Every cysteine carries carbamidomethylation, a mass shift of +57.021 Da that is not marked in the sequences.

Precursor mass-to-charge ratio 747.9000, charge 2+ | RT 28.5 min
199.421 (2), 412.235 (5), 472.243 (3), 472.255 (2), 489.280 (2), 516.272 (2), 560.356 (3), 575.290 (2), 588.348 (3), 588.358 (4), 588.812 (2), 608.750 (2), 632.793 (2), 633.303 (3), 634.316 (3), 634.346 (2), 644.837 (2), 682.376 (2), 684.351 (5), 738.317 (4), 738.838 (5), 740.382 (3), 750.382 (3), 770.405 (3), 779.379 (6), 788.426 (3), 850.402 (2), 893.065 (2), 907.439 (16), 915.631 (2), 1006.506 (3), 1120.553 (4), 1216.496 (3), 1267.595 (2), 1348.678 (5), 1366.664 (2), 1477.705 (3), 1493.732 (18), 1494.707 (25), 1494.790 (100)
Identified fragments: y(3)+ +HQK 412.235 | y(4)+ +Y 575.290 | y(6)+ +GF 779.379 | y(8)+ +GA 907.439 | y(9)+ +V 1006.506 | y(10)+ +N 1120.553 | y(11)++ +F 634.316 | y(12)+ +V 1366.664 | b(4)+ 489.280 | b(5)+ +V 588.348 | b(12)+ 1348.678 | b(4)-NH3+ 472.255 | a(5)+ 560.356
Rank 1: KVFNVGAGFYHQK, confident
Modified residues: none
Elemental formula: C71H103N19O17
Theoretical neutral mass: 1493.7779 Da
Precursor mass error: +5.0 ppm
Cleavages seen: 9 of 12
Precursor neutral mass: 1493.785 Da

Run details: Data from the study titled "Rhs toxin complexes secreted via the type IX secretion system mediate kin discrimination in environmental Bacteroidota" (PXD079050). The sample was sourced from Chryseobacterium nematophagum. Sample conditions: material: culture supernatant (secreted proteins); time: overnight culture; extract: TCA precipitation. The protease used was trypsin. The mass spectrometer was timsTOF HT.